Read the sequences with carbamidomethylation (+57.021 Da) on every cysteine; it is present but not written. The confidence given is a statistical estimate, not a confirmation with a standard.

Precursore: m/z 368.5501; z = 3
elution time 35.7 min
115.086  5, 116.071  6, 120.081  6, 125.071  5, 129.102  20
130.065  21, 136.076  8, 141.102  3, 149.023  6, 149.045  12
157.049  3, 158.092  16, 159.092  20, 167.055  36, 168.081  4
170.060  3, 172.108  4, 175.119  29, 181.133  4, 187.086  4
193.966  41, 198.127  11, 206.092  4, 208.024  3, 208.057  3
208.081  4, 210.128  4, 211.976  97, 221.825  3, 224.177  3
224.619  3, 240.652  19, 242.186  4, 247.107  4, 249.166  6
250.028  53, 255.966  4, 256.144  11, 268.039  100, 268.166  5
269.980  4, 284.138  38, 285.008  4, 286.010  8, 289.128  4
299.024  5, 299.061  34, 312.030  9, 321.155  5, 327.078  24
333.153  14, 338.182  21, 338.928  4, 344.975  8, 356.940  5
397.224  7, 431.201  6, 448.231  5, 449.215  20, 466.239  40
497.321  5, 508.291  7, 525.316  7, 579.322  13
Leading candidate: KLPWLQYR
Probability: 99%
Also possible: n/a
Mods: none
Formula: C54H82N14O11
Monoisotopic mass: 1102.6287 Da
Precursor error: -0.3 ppm
Explained intensity: 23%
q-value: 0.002
Order not fixed by the main ion series: K1-L2, P3-W4
Peak identities: 175.119: y_1, 338.182: y_2, 466.239: y_3, 579.322: y_4, 242.186: b_2, 525.316: b_4, 158.092: y_1-NH3, 321.155: y_2-NH3, 448.231: y_3-H2O, 449.215: y_3-NH3, 224.177: b_2-H2O, 508.291: b_4-NH3, 497.321: a_4, 397.224: internal LPW, 136.076: Y immonium, 159.092: W immonium

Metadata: The protease used was trypsin. Setup: Q Exactive, HCD.